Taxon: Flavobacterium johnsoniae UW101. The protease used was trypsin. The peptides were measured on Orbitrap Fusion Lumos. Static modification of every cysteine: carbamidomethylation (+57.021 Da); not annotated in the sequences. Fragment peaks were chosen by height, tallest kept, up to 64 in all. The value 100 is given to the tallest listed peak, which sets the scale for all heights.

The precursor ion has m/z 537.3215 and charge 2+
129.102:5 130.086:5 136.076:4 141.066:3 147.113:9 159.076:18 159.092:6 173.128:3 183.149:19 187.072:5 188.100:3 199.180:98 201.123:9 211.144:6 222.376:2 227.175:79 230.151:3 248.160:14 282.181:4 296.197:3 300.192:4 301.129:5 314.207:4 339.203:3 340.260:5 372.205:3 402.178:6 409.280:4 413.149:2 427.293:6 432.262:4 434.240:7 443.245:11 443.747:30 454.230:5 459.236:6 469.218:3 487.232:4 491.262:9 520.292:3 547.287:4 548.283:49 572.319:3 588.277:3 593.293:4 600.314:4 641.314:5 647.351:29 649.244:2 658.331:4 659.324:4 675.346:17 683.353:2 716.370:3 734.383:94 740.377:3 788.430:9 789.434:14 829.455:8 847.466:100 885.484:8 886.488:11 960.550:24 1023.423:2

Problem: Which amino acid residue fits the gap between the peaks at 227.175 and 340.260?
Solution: The gap amounts to 113.085; the matching residue is leucine or isoleucine (L/I) at residue mass 113.084.

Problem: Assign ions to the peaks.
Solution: {"847.466": "y8", "199.180": "a2", "734.383": "y7", "227.175": "b2", "548.283": "y5", "647.351": "y6", "960.550": "y9", "248.160": "y2", "147.113": "y1", "201.123": "int. IS", "491.262": "y4", "829.455": "y8-H2O", "434.240": "y3", "402.178": "int. GGWT", "159.092": "immonium W", "427.293": "b4", "301.129": "int. GGW", "130.086": "y1-NH3", "340.260": "b3", "129.102": "y1-H2O", "282.181": "int. ISV-H2O", "409.280": "b4-H2O", "300.192": "int. ISV", "314.207": "int. LIS", "173.128": "int. IS-CO", "716.370": "y7-H2O", "296.197": "int. LIS-H2O", "230.151": "y2-H2O"}

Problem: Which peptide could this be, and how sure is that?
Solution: ILISVGGWTK (confidence 99%)
Likely also present: DAPIQDWVK (2+, m/z 536.28): b2 187.072, y3 432.262, y4 547.287, y5 675.346, y6 788.430, y7 885.484